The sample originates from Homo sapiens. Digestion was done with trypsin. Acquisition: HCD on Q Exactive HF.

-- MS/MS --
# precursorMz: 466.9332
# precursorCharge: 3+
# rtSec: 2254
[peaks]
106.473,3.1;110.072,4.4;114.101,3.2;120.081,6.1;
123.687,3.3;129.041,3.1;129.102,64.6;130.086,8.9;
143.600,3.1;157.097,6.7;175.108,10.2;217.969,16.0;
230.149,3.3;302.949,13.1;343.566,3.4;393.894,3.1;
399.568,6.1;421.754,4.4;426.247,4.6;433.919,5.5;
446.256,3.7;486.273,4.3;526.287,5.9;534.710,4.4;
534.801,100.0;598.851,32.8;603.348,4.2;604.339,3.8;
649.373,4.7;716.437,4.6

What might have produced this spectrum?
TTKPEFLRPGPR (near certain)

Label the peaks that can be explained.
426.247 [y4] | 421.754 [y7^2] | 486.273 [y8^2] | 534.801 [y9^2] | 598.851 [y10^2] | 399.568 [y10^3] | 649.373 [y11^2] | 526.287 [y9-NH3^2] | 157.097 [b3-H2O^2] | 175.108 [a2] | 230.149 [internal TK] | 120.081 [immonium F]